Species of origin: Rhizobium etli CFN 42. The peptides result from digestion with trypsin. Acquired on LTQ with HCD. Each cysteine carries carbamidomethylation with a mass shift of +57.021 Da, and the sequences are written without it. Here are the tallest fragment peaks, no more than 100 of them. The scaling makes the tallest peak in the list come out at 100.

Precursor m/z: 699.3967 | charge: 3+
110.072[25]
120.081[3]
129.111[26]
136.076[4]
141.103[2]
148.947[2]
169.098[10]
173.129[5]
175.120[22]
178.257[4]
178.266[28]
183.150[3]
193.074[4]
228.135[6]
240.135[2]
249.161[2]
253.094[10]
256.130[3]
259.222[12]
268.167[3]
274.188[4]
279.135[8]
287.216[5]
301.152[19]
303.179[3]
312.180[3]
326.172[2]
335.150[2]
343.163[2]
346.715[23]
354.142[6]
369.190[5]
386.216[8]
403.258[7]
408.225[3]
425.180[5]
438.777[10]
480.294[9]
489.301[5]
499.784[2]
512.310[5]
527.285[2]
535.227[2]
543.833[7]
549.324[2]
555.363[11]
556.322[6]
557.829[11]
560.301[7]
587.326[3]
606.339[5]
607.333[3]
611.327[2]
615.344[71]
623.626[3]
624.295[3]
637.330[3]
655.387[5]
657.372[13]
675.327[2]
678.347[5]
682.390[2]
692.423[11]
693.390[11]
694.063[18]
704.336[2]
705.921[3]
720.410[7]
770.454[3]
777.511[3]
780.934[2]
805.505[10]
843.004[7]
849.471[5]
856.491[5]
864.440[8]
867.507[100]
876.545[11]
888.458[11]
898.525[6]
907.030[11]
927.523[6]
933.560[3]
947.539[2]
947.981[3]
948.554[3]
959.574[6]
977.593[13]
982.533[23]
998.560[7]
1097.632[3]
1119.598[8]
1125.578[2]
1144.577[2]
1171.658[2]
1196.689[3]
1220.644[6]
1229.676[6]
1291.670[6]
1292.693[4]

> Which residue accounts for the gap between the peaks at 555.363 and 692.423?
Gap: 137.060 | Match: histidine (H) | Residue mass: 137.059

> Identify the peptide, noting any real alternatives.
RATLLHLATHDPLTGLPNR
Certainty: confident, 99%
Also possible: -

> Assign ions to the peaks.
110.072 is imm(H); 175.120 is y1+; 253.094 is HD internal; 268.167 is GLP internal; 326.172 is DPL internal; 346.715 is b6++; 354.142 is THD internal; 369.190 is y3-NH3+; 386.216 is y3+; 403.258 is b7++; 425.180 is ATHD internal; 438.777 is b8++; 480.294 is b9-H2O++; 489.301 is b9++; 555.363 is b5+; 556.322 is y5+; 557.829 is b10++; 560.301 is y10++; 606.339 is b11-H2O++; 615.344 is b11++; 657.372 is y6+; 692.423 is b6+; 693.390 is p-H2O+++; 720.410 is b13++; 770.454 is y7+; 777.511 is a7+; 805.505 is b7+; 867.507 is y8+; 876.545 is b8+; 959.574 is b9-H2O+; 977.593 is b9+; 982.533 is y9+; 1097.632 is b10-NH3+; 1119.598 is y10+; 1220.644 is y11+; 1229.676 is b11+; 1291.670 is y12+

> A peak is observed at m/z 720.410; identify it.
The peak at m/z 720.410 is the ion b13++, which here means the first 13 residues (RATLLHLATHDPL), charge 2+.

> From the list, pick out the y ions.
y1, y3, y5, y6, y7, y8, y9, y10, y11 and y12.

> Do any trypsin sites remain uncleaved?
1; cleavage was missed after R1.

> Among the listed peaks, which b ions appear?
b5, b6, b7, b8, b9, b10, b11 and b13.